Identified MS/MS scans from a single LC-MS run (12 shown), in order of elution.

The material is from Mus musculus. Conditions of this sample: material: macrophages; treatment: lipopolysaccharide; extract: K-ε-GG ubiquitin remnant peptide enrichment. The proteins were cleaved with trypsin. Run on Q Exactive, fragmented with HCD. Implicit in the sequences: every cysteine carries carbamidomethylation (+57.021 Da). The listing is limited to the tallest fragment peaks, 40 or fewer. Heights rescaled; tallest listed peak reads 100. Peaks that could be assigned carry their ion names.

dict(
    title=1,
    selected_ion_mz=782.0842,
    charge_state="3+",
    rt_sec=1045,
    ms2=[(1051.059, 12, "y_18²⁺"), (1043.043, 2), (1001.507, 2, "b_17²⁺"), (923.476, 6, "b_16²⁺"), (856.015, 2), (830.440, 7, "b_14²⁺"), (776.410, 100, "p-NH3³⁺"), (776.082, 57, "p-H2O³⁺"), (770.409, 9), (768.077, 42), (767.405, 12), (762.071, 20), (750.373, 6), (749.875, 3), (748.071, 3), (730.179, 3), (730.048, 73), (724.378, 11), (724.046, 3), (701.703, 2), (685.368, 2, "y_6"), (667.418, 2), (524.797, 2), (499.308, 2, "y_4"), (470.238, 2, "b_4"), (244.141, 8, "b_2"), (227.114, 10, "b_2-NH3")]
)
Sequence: SRPETGRPRPK[+114.0429]GPEGERPAR 90%
Modified residues: a diglycine remnant of ubiquitin on K11; Molecular formula: C96H162N38O31; Stretches of unproven order: S1-R2, P3-E4, T5-E14, G15-E16, P18-R20

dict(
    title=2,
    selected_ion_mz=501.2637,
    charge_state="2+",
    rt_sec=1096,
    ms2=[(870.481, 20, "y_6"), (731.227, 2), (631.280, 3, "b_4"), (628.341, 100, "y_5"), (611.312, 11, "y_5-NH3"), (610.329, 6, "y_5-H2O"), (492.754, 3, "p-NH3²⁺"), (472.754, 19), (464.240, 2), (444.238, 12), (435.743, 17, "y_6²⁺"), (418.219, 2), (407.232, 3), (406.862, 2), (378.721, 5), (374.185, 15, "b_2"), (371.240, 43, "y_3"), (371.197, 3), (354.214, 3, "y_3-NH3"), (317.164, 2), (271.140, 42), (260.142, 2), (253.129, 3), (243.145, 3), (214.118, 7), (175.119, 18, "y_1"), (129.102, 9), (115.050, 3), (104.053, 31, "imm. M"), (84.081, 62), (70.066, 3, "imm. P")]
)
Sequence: MK[+114.0429]QEPVR 98%
Modified residues: a diglycine remnant of ubiquitin on K2; Molecular formula: C41H72N14O13S; Stretches of unproven order: Q3-E4, P5-V6

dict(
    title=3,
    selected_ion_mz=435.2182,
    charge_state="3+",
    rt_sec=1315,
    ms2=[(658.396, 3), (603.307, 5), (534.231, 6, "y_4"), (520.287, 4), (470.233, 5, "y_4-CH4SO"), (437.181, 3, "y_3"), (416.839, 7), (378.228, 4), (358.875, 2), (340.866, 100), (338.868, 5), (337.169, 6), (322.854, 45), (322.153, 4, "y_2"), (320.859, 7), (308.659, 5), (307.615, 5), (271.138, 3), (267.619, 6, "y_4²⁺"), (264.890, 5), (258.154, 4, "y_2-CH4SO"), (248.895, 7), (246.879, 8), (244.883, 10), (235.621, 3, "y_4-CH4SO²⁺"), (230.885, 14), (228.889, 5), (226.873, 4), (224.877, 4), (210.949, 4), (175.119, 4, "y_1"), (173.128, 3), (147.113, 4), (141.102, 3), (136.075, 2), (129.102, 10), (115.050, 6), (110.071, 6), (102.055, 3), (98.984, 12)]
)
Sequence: VK[+114.0429]SINNPDM[+15.9949]R 90%
Modified residues: a diglycine remnant of ubiquitin on K2 and oxidation on M9; Molecular formula: C52H90N18O19S; Species: Mus musculus; Stretches of unproven order: V1-N6

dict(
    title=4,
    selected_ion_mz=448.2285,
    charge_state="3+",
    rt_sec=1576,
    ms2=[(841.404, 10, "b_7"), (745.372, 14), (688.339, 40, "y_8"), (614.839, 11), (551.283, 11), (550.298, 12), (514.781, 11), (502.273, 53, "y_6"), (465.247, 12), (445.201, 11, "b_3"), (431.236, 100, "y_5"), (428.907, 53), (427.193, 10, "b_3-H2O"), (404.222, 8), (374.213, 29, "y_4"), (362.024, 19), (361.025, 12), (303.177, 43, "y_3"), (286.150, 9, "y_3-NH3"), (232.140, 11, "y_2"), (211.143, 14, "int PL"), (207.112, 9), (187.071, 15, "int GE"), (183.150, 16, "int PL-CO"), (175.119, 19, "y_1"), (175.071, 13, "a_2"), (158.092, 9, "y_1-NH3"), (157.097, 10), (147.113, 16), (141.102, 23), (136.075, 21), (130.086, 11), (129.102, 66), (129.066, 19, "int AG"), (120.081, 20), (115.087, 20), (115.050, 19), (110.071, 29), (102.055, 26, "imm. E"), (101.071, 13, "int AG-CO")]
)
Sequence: DSK[+114.0429]PLGEAGAAGR 99%
Modified residues: a diglycine remnant of ubiquitin on K3; Molecular formula: C54H91N19O21; Species: Mus musculus; Stretches of unproven order: D1-K3, P4-L5, G6-E7

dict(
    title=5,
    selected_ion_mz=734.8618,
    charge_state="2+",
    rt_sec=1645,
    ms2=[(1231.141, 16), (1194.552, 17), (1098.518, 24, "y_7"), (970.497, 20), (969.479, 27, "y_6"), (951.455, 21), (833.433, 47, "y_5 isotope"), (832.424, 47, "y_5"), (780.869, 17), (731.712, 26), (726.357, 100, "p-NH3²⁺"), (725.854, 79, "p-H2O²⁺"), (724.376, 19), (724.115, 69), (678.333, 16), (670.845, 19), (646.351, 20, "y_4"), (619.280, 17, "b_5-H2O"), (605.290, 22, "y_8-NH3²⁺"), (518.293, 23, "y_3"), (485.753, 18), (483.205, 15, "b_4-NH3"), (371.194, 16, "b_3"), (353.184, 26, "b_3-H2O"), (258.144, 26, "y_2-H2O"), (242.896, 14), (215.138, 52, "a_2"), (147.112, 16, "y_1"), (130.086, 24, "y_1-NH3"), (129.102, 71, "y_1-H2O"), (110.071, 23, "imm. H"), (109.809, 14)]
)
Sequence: ELQEHWQK[+114.0429]EK 99%
Modified residues: a diglycine remnant of ubiquitin on K8; Molecular formula: C64H97N19O21; Species: Mus musculus; Stretches of unproven order: E1-Q3, K8-E9

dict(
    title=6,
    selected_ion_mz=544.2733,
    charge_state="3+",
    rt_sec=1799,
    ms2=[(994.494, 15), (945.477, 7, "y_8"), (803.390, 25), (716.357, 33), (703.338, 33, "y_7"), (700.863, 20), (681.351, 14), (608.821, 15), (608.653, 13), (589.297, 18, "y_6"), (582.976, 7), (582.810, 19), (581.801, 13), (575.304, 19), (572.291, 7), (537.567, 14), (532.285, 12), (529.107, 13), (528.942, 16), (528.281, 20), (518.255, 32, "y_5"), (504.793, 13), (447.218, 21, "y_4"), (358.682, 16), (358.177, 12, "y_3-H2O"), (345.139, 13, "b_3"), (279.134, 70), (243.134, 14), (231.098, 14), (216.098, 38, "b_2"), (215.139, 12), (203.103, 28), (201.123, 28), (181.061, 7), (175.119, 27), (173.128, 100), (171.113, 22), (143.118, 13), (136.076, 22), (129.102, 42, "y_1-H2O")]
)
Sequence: SQELEVK[+114.0429]NAAANDK 99%
Modified residues: a diglycine remnant of ubiquitin on K7; Molecular formula: C66H111N21O27; Species: Mus musculus; Stretches of unproven order: S1-Q2, L4-V6, A11-K14

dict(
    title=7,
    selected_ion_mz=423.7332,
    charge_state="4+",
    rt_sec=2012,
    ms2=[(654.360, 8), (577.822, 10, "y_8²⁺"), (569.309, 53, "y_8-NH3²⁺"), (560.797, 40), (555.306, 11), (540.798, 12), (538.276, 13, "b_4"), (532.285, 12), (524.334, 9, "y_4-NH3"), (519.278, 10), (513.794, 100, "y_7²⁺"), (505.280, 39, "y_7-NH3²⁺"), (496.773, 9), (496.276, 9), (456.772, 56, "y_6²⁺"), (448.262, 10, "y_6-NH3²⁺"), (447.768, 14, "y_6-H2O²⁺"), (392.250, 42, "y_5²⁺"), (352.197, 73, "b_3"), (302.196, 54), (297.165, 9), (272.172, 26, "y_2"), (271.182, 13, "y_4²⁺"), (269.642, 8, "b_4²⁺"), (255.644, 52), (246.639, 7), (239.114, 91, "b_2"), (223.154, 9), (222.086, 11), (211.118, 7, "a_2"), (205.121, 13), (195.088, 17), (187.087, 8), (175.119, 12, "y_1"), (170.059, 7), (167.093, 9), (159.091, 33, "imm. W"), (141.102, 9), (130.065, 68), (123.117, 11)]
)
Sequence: THIWQNEK[+114.0429]LRPR 99%
Modified residues: a diglycine remnant of ubiquitin on K8; Molecular formula: C74H118N26O20; Species: Mus musculus; Stretches of unproven order: T1-H2, L9-R10

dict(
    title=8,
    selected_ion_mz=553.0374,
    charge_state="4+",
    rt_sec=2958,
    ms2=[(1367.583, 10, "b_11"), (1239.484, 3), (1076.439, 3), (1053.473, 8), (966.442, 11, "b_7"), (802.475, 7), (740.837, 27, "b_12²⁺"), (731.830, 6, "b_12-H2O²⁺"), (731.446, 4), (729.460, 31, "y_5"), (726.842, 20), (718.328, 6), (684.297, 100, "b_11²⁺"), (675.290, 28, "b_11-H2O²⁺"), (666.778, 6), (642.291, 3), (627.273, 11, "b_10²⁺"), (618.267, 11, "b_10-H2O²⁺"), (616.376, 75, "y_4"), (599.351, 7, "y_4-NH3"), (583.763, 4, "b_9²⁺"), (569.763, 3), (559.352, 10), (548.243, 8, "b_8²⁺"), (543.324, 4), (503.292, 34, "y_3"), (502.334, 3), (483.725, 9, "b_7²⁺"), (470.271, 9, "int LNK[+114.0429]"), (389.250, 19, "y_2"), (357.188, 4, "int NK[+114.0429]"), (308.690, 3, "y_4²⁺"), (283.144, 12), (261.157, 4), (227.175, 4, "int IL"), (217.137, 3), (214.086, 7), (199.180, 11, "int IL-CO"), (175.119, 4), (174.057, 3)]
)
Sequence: KYEEMREEASNILLNK[+114.0429]K 85%; alternatively KYEEMREEASNILLNKK[+114.0429] 10%
Positional isomers that this scan does not fully resolve.
Modified residues: a diglycine remnant of ubiquitin on K16; Molecular formula: C94H157N27O32S; Species: Mus musculus; Stretches of unproven order: K1-E7, K16-K17

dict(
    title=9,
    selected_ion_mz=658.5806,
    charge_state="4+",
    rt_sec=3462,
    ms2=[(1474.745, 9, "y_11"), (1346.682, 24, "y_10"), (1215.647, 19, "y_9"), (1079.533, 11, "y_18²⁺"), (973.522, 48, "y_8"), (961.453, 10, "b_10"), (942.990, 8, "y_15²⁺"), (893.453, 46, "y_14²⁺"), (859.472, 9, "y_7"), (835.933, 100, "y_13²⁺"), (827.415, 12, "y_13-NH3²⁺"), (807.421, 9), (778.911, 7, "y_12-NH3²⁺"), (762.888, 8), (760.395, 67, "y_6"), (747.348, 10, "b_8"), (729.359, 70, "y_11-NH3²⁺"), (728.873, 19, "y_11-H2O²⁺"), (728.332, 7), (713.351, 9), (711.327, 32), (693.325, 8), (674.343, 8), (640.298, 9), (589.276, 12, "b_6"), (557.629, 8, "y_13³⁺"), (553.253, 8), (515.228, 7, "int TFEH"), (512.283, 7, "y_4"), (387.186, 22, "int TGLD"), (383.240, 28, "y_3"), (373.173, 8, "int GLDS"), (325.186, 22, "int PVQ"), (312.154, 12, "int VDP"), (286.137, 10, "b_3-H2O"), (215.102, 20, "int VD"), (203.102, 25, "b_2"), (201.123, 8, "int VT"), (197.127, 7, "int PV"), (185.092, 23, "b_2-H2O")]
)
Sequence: TTTGLDSAVDPVQMK[+114.0429]NVTFEHVK 99%
Modified residues: a diglycine remnant of ubiquitin on K15; Molecular formula: C113H183N31O39S; Species: Mus musculus; Stretches of unproven order: T3-L5, S7-A8, P11-V12, T18-F19, H21-K23

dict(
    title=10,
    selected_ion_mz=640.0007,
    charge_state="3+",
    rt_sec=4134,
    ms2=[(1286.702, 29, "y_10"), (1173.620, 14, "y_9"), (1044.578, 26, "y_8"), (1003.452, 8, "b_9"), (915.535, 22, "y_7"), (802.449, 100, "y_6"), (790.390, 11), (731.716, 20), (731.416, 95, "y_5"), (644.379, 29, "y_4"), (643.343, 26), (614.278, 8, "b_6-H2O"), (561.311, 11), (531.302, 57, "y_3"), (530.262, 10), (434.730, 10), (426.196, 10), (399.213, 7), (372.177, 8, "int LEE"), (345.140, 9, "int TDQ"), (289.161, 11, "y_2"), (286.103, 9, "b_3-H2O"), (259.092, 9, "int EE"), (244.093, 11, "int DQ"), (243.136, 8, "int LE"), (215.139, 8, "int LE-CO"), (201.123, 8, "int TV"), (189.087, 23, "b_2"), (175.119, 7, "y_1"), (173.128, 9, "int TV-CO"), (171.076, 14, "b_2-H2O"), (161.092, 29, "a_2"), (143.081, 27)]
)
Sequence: STDQTVLEELASIK[+114.0429]NR 99%
Modified residues: a diglycine remnant of ubiquitin on K14; Molecular formula: C79H136N24O31; Species: Mus musculus; Stretches of unproven order: S1-T2, D3-V6

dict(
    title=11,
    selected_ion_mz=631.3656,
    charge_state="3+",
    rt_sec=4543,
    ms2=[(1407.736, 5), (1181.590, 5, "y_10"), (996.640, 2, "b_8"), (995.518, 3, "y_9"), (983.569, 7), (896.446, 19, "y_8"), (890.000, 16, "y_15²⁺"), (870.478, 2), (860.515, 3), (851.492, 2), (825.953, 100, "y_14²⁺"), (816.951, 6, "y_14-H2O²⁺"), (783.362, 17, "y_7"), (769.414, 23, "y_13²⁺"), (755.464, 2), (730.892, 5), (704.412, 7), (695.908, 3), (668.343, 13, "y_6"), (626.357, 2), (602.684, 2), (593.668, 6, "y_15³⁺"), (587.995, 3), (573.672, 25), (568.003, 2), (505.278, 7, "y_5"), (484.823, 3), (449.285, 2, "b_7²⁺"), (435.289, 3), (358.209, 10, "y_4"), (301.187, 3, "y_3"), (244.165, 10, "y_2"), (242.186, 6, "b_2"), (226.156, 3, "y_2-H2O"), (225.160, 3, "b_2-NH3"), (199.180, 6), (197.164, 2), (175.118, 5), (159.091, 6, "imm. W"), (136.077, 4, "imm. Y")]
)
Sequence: LKISRIWVLDYFGGPK 99%
Modified residues: none; Molecular formula: C92H142N22O21; Species: Mus musculus; Stretches of unproven order: S4-I6, P15-K16

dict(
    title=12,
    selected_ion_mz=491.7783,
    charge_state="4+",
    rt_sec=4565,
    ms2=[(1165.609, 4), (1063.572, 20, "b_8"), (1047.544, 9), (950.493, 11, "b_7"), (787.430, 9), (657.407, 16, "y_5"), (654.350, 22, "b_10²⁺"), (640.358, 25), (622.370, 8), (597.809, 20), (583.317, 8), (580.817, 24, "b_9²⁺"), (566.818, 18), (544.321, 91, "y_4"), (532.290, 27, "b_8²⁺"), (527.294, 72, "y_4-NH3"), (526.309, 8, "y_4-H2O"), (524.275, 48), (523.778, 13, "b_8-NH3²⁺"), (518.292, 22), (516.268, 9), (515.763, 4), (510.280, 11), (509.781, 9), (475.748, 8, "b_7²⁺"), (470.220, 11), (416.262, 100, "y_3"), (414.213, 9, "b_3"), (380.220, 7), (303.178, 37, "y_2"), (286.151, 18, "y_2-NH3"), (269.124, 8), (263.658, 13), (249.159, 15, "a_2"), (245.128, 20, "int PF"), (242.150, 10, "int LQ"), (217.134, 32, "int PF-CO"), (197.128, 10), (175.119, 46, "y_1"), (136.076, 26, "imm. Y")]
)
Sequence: YLHKFFNIPFLQLQR 99%
Modified residues: none; Molecular formula: C97H142N24O20; Species: Mus musculus; Stretches of unproven order: Y1-H3, K4-N7